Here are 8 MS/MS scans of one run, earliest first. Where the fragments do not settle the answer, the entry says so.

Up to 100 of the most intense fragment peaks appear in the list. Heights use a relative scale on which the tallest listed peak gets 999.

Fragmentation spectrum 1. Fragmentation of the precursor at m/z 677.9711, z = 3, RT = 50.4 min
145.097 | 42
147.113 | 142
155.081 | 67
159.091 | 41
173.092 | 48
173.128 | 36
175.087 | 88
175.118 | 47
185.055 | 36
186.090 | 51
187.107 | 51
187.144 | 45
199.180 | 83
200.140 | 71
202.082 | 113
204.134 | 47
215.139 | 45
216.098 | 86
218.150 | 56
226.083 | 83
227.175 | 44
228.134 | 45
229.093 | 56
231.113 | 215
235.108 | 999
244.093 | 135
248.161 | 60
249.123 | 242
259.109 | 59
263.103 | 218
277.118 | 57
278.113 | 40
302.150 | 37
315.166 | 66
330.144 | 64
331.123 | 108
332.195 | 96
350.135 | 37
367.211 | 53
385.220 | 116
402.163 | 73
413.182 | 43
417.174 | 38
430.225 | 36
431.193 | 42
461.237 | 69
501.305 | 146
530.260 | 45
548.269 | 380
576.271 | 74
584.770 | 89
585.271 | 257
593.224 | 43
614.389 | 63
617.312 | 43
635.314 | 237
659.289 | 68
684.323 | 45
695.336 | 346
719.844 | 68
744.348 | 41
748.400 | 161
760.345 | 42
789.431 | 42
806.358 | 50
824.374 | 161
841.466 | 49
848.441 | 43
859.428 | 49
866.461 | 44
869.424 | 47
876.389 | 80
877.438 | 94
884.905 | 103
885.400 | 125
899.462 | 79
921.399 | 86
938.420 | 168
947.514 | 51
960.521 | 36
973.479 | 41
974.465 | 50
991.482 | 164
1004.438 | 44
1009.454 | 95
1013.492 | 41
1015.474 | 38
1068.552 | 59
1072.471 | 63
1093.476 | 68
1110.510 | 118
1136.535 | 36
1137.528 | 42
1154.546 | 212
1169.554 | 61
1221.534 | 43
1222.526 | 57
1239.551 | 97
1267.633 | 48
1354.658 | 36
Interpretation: DFSNEAKETANEFSENAK at M+1
Match confidence: 99%
Also possible: none close
Elemental formula: C85H127N23O35 | Intensity explained: 55% | Measured neutral mass: 2030.891 Da (M+1 peak)
Fragment annotation: 145.097: int. TA-CO, 147.113: y1, 155.081: int. TA-H2O, 173.092: int. TA, 200.140: y2-H2O, 202.082: int. SN, 216.098: int. NE-CO, 218.150: y2, 226.083: int. NE-H2O, 235.108: a2, 244.093: int. NE, 249.123: int. EF-CO, 259.109: int. EF-H2O, 263.103: b2, 277.118: int. EF, 315.166: y3-NH3, 331.123: int. SNE, 332.195: y3, 350.135: b3, 402.163: int. SNEA, 461.237: y4, 530.260: y5-H2O, 548.269: y5, 593.224: b5, 684.323: y12++, 695.336: y6, 719.844: y13++, 806.358: y7-H2O, 824.374: y7, 876.389: y16-NH3++, 884.905: y16++, 885.400: y16++ isotope, 921.399: b8, 938.420: y8, 1004.438: b9-H2O, 1009.454: y9, 1093.476: b10, 1110.510: y10, 1221.534: y11-H2O, 1222.526: y11-NH3, 1239.551: y11

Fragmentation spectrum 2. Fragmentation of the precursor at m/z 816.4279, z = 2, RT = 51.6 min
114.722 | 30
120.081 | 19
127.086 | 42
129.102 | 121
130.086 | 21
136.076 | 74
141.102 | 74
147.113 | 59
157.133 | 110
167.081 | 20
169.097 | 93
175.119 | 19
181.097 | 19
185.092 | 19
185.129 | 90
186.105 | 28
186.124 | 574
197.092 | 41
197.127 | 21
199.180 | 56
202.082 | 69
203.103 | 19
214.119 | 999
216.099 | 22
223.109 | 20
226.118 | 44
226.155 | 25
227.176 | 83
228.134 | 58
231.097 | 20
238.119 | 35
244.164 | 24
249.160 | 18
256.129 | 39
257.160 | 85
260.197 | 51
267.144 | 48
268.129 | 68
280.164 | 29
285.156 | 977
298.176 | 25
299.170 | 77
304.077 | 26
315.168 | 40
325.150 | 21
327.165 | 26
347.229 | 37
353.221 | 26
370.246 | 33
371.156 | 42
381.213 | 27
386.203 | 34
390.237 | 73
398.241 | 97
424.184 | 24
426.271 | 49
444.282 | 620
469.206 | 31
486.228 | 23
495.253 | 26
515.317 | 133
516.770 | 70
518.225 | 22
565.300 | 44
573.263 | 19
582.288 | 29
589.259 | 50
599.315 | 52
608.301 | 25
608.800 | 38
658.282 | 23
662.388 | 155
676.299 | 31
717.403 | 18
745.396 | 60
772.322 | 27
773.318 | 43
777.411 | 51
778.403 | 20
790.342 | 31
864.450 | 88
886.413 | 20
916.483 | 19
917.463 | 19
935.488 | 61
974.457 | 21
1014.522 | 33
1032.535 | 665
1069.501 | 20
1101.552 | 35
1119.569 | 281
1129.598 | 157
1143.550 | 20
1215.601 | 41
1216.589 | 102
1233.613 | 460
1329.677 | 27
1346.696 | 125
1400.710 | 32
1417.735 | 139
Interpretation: NVAINSPASDFAPSLK at M+1
Match confidence: 99%
Also possible: none close
Elemental formula: C72H115N19O24 | Intensity explained: 84% | Measured neutral mass: 1630.841 Da (M+1 peak)
Fragment annotation: 120.081: immonium F, 129.102: y1-H2O, 130.086: y1-NH3, 141.102: int. PA-CO, 147.113: y1, 157.133: int. AI-CO, 167.081: int. SP-H2O, 169.097: int. PA, 185.092: int. SP, 185.129: int. AI, 186.124: a2, 197.092: b2-NH3, 202.082: int. NS, 214.119: b2, 228.134: int. IN, 238.119: int. SPA-H2O, 256.129: int. SPA, 257.160: a3, 260.197: y2, 267.144: b3-H2O, 268.129: b3-NH3, 280.164: int. PSL-H2O, 285.156: b3, 298.176: int. PSL, 299.170: int. AIN, 315.168: int. INS, 347.229: y3, 370.246: a4, 371.156: int. PASD, 381.213: b4-NH3, 386.203: int. AINS, 398.241: b4, 426.271: y4-H2O, 444.282: y4, 495.253: b5-NH3, 515.317: y5, 516.770: y10++, 518.225: int. PASDF, 582.288: b6-NH3, 589.259: int. PASDFA, 599.315: b6, 608.301: y12-H2O++, 608.800: y12-NH3++, 662.388: y6, 777.411: y7, 864.450: y8, 935.488: y9, 1014.522: y10-H2O, 1032.535: y10, 1101.552: y11-H2O, 1119.569: y11, 1215.601: y12-H2O, 1216.589: y12-NH3, 1233.613: y12, 1329.677: y13-NH3, 1346.696: y13, 1400.710: y14-NH3, 1417.735: y14

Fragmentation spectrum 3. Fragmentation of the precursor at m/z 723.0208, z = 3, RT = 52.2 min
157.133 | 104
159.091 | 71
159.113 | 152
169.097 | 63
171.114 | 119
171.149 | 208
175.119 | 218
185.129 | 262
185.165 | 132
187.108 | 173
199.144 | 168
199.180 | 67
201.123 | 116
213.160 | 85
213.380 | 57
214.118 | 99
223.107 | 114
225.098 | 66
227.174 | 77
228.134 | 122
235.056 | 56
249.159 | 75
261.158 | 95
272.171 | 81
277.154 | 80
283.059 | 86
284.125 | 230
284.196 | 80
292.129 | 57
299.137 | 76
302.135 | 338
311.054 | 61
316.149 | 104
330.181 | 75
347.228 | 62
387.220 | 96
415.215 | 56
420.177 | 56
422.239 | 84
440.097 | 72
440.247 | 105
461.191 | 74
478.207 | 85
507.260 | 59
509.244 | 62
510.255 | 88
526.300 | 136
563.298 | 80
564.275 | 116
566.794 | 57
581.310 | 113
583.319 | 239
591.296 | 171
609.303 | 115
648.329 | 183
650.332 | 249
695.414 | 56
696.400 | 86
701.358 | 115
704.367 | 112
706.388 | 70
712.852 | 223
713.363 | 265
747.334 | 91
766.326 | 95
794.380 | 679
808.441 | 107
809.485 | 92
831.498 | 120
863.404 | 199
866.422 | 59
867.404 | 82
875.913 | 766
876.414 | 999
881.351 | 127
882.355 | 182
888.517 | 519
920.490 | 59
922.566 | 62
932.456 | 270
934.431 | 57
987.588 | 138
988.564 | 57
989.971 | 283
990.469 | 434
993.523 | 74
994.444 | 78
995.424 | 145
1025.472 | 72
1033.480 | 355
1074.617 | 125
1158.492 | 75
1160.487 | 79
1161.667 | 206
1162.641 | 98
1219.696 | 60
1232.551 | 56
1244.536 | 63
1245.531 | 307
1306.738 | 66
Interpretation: VSDLYYEYIRPQENGYR at M+2
Match confidence: 99%
Also possible: none close
Elemental formula: C98H141N25O31 | Intensity explained: 41% | Measured neutral mass: 2166.041 Da (M+2 peak)
Fragment annotation: 159.113: a2, 169.097: b2-H2O, 175.119: y1, 187.108: b2, 284.125: b3-H2O, 302.135: b3, 316.149: int. SDL, 415.215: b4, 509.244: y4, 510.255: y8++, 566.794: y9++, 648.329: y10++, 712.852: y11++, 794.380: y12++, 863.404: y7, 867.404: y13-NH3++, 875.913: y13++, 876.414: y13++ isotope, 932.456: y14++, 989.971: y15++, 990.469: y15++ isotope, 1033.480: y16++

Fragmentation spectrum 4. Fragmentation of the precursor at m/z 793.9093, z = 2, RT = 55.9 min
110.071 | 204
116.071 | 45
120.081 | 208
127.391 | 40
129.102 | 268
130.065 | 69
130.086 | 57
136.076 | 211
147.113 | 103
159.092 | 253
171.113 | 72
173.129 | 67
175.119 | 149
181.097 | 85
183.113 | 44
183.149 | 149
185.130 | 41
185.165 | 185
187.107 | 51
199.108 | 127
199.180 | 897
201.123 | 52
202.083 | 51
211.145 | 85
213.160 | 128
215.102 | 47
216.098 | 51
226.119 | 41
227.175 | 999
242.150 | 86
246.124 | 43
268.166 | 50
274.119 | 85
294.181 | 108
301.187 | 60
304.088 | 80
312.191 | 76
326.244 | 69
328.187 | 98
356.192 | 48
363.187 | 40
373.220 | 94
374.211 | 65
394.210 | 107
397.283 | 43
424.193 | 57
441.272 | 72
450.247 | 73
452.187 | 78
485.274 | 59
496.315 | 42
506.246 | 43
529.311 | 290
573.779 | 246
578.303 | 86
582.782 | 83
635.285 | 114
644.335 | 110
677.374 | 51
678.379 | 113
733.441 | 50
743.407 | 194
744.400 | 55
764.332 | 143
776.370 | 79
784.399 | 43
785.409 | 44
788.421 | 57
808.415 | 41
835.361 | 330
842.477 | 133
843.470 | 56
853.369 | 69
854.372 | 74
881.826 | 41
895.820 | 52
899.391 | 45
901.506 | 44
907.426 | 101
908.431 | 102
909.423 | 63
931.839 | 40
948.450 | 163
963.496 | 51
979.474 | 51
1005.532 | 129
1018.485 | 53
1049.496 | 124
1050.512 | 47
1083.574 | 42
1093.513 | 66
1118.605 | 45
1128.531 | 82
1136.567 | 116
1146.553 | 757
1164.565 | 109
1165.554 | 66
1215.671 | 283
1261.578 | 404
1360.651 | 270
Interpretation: ILVDPTLAEEE(me)SEK
Match confidence: 60%
Also possible: ILVDPTLAEEESE(me)K - 25%; something unlisted - 15%
These differ only in where the modification sits.
Measured neutral mass: 1585.804 Da
Fragment annotation for the leading candidate: 129.102: y1-H2O, 130.086: y1-NH3, 147.113: y1, 171.113: int. PT-CO, 181.097: int. PT-H2O, 185.130: int. LA, 185.165: int. LV-CO, 187.107: int. VD-CO, 199.108: int. PT, 199.180: a2, 213.160: int. LV, 215.102: int. VD, 227.175: b2, 294.181: int. PTL-H2O, 312.191: int. PTL, 326.244: b3, 328.187: int. LVD, 363.187: y3, 441.272: b4, 506.246: y4, 573.779: y10++, 635.285: y5, 764.332: y6, 835.361: y7, 948.450: y8, 1049.496: y9, 1146.553: y10, 1261.578: y11, 1360.651: y12

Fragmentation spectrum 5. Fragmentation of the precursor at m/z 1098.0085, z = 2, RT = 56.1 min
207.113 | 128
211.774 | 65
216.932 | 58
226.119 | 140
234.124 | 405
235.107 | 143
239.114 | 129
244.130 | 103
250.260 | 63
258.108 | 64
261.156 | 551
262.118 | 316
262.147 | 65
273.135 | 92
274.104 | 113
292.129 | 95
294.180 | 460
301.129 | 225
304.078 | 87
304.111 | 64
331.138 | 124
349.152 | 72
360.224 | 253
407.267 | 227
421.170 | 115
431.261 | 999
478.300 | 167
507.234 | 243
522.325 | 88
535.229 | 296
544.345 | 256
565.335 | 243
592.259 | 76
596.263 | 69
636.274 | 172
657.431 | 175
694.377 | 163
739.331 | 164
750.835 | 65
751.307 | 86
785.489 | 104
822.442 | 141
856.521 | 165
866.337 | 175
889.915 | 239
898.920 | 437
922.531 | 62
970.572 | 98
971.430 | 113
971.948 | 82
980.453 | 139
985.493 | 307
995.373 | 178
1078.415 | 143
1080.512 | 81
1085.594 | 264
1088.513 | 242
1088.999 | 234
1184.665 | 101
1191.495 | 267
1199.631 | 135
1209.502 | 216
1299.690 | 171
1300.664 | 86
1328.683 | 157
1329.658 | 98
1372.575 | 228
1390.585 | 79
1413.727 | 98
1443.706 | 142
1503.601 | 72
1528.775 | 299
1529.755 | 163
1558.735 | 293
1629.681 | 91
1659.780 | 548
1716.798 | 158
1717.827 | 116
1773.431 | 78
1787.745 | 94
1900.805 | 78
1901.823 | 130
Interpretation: AYYHTDDETIYQESALFK at M+1
Match confidence: 99%
Also possible: none close
Elemental formula: C100H140N22O34 | Intensity explained: 55% | Measured neutral mass: 2194.002 Da (M+1 peak)
Fragment annotation: 207.113: a2, 235.107: b2, 239.114: int. HT, 258.108: int. QE, 273.135: int. YH-CO, 292.129: int. YQ, 294.180: y2, 301.129: int. YH, 407.267: y3, 421.170: int. YQE, 478.300: y4, 507.234: a4, 535.229: b4, 565.335: y5, 596.263: b10-H2O++, 636.274: b5, 694.377: y6, 751.307: b6, 822.442: y7, 866.337: b7, 889.915: y15-H2O++, 898.920: y15++, 971.430: y16-H2O++, 971.948: y16-NH3++, 980.453: y16++, 985.493: y8, 995.373: b8, 1078.415: b9-H2O, 1088.513: precursor-H2O++, 1088.999: precursor-NH3++, 1191.495: b10-H2O, 1199.631: y10, 1209.502: b10, 1328.683: y11, 1372.575: b11, 1443.706: y12, 1558.735: y13, 1629.681: b13, 1659.780: y14, 1787.745: b15, 1900.805: b16, 1901.823: b16 isotope

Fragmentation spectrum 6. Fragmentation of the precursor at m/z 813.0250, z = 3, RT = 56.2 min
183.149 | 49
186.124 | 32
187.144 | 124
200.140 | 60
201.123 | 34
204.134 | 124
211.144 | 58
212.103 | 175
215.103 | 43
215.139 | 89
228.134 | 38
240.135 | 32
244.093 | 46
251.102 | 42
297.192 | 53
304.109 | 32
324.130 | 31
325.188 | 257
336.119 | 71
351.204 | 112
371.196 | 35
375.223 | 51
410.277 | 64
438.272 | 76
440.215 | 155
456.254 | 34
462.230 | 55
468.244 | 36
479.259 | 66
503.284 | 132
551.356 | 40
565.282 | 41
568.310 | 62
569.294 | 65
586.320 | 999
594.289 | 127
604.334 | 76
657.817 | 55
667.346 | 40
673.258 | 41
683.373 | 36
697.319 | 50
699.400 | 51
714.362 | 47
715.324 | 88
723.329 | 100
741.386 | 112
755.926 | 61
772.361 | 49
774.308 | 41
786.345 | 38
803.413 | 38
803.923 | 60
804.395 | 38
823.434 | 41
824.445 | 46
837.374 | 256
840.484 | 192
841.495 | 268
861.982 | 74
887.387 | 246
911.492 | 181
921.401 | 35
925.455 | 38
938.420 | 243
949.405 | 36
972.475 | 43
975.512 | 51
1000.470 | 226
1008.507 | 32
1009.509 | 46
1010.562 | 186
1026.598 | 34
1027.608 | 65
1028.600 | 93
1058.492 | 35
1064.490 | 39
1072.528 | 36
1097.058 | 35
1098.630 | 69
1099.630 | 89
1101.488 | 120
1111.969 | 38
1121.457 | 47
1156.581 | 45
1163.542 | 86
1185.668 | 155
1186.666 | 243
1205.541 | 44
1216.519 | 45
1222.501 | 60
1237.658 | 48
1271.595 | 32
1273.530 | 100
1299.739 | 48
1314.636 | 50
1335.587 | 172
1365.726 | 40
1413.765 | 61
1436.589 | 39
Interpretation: ITSFDHADIYGDYTNEDQFGK at M+1
Match confidence: 99%
Also possible: none close
Elemental formula: C108H150N26O39 | Intensity explained: 30% | Measured neutral mass: 2436.053 Da (M+1 peak)
Fragment annotation: 186.124: y2-H2O, 187.144: a2, 204.134: y2, 215.139: b2, 240.135: y4++, 324.130: int. DHA, 336.119: int. YGD, 351.204: y3, 462.230: y4-NH3, 479.259: y4, 594.289: y5, 723.329: y6, 772.361: b7, 837.374: y7, 887.387: b8, 921.401: y8-NH3, 938.420: y8, 972.475: a9, 1000.470: b9, 1101.488: y9, 1163.542: b10, 1216.519: y10, 1273.530: y11, 1335.587: b12, 1436.589: y12

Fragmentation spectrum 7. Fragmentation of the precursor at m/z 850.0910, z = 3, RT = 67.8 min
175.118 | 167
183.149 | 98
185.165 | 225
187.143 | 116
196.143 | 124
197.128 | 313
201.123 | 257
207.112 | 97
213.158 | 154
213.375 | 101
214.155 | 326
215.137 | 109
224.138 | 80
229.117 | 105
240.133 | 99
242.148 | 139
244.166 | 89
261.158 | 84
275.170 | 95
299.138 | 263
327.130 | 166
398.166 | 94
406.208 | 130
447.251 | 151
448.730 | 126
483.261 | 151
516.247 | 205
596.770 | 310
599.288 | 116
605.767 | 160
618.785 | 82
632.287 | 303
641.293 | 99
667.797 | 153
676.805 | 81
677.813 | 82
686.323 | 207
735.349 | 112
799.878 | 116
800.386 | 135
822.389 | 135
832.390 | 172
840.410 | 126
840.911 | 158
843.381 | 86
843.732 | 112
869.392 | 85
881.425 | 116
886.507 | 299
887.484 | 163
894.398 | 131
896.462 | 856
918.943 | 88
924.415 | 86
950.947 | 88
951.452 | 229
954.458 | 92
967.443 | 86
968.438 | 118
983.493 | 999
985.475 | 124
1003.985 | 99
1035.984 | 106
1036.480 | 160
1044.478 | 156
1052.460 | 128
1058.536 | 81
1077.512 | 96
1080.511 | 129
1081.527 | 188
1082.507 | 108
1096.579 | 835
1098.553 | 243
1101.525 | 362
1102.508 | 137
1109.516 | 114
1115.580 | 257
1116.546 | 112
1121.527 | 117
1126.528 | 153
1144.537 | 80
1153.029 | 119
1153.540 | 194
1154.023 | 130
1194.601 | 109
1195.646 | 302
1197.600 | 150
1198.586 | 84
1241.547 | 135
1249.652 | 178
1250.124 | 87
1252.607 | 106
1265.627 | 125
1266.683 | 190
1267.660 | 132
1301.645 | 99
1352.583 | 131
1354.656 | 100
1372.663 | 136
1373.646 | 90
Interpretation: DGSLKEM(ox)FGAGTAAVISPISGFGYR at M+1
Match confidence: 90%
Also possible: none close
Elemental formula: C113H175N29O36S | Intensity explained: 34% | Measured neutral mass: 2547.251 Da (M+1 peak)
Fragment annotation: 175.118: y1, 242.148: int. AAV, 448.730: y8++, 483.261: b5-H2O, 596.770: b12-H2O++, 599.288: y5, 605.767: b12++, 632.287: b13-H2O++, 641.293: b13++, 667.797: b14-H2O++, 676.805: b14++, 686.323: y6, 896.462: y8, 924.415: b8, 983.493: y9, 1052.460: b10, 1096.579: y10, 1195.646: y11, 1249.652: y12-NH3, 1266.683: y12

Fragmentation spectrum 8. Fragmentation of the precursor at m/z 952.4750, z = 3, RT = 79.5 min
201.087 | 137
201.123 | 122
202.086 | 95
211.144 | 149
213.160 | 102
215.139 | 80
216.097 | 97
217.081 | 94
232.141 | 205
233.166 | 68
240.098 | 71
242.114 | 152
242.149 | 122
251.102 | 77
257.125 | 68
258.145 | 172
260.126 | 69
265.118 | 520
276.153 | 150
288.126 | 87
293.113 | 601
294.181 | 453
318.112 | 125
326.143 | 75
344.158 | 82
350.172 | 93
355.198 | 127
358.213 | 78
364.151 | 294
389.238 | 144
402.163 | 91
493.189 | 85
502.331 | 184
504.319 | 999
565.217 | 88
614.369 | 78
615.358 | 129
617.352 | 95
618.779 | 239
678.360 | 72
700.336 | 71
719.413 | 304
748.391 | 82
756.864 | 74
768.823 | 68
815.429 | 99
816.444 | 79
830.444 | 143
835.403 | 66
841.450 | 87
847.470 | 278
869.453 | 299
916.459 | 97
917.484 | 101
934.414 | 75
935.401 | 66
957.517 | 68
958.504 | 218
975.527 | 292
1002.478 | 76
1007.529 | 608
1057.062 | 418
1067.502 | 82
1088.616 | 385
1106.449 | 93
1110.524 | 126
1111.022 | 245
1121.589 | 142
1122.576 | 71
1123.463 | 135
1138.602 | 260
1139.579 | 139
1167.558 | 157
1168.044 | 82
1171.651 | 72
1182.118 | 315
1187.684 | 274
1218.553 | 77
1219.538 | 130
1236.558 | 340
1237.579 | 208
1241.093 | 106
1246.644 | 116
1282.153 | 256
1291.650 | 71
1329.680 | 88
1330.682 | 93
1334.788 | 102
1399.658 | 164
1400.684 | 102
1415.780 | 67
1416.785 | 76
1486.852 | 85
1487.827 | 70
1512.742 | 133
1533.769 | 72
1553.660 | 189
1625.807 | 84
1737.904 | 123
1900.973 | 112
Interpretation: TDGQYNTTAGNLMADIVLQQSQPIFK at M+2
Match confidence: 99%
Also possible: none close
Elemental formula: C124H197N33O42S | Intensity explained: 35% | Measured neutral mass: 2854.403 Da (M+2 peak)
Fragment annotation: 217.081: b2, 294.181: y2, 318.112: int. MAD, 344.158: int. QQS, 358.213: int. PIF, 402.163: b4, 504.319: y4, 565.217: b5, 615.358: y5-NH3, 719.413: y6, 830.444: y7-NH3, 847.470: y7, 957.517: y8-H2O, 958.504: y8-NH3, 975.527: y8, 1088.616: y9, 1106.449: b11-NH3, 1123.463: b11, 1187.684: y10, 1218.553: b12-H2O, 1219.538: b12-NH3, 1236.558: b12, 1282.153: y23-NH3++, 1415.780: y12, 1416.785: y12 isotope, 1486.852: y13, 1553.660: b15

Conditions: The sample comes from Maribacter sp. MAR_2009_72. Experimental condition: strain: MAR_2009_72 (DSM 29384); material: cells; medium: HaHa_100V with 0.3 g/L casamino acids; treatment: galactose; dose: 2 g/L; time: harvest at OD600 0.25. The digest was prepared with trypsin. Data were collected with HCD fragmentation on Q Exactive HF.